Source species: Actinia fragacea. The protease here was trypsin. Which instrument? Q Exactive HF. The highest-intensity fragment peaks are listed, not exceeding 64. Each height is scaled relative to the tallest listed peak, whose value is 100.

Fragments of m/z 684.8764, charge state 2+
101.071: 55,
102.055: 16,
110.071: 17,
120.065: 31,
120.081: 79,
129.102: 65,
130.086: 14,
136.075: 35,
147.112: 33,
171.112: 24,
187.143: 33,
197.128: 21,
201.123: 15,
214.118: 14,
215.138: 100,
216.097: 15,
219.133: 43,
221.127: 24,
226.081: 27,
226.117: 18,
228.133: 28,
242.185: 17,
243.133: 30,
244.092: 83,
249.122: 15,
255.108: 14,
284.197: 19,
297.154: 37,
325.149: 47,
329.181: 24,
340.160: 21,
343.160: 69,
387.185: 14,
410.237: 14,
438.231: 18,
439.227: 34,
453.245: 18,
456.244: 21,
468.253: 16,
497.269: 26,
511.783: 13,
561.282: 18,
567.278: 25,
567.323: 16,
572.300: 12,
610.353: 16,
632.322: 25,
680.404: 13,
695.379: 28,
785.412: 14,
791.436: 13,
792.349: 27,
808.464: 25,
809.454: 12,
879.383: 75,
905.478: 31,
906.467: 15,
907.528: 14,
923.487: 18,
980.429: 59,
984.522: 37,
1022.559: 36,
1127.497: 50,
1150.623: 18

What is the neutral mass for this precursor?
1367.738 Da, calculated as (m/z − 1.00728) × 2.

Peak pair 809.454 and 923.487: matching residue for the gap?
The separation is 114.033, consistent with asparagine (N) at residue mass 114.043.

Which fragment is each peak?
120.07 y1, 219.13 y2, 785.41 y7, 244.09 b2, 343.16 b3, 456.24 b4, 809.45 b7, 923.49 b8, 1022.56 b9, 511.78 b9 2+, 1150.62 b10, 201.12 y2-H2O, 329.18 y3-H2O, 226.08 b2-H2O, 325.15 b3-H2O, 438.23 b4-H2O, 791.44 b7-H2O, 905.48 b8-H2O, 906.47 b8-NH3, 453.25 b8-H2O 2+, 102.06 a1, 216.10 a2, 340.16 int(PQN), 439.23 int(PQNV), 468.25 int(KPQN), 101.07 Q immonium

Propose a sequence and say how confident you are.
ENVLKPQNVQVT
Certainty: 0.99